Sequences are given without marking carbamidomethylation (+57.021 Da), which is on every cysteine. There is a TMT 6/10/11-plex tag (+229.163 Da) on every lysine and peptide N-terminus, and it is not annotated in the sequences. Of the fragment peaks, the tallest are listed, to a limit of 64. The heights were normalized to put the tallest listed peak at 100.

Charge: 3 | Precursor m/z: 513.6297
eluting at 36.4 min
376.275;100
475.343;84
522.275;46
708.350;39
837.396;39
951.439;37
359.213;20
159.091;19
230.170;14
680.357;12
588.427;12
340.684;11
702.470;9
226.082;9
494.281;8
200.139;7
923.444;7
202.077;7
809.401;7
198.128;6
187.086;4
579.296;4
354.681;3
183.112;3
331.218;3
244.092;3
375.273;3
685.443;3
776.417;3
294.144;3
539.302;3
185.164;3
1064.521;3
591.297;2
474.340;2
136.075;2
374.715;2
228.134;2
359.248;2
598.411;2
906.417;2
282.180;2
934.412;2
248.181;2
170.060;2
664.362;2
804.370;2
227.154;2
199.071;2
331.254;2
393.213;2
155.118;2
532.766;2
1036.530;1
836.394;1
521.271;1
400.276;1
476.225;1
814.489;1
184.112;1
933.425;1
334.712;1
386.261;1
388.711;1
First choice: EYWENLVK - probable, 90%
Elemental formula: C67[13C]8H113N13[15N]2O19; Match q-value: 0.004; Neutral mass: 1537.867 Da; Stretches of unproven order: none
Peak assignments:
immonium Y	136.08
immonium W	159.09
internal NL-CO	200.14
internal EN-H2O	226.08
internal NL	228.13
intact tag	230.17
internal EN	244.09
a1	331.22
b1	359.21
y1-NH3	359.25
y1	376.28
y2	475.34
a2	494.28
b2	522.28
y3	588.43
a3	680.36
y4-NH3	685.44
y4	702.47
b3	708.35
a4	809.40
y5-NH3	814.49
b4	837.40
a5	923.44
b5-H2O	933.43
b5-NH3	934.41
b5	951.44
a6	1036.53
b6	1064.52

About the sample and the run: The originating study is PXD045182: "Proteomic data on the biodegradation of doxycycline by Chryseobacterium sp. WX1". The biological source of the sample is Chryseobacterium sp. P567. Recorded for this sample: strain: WX1; material: cells; time: 24 h; medium: doxycycline degradation medium. Digest: trypsin. Spectra were recorded on Orbitrap Exploris 480 using HCD fragmentation.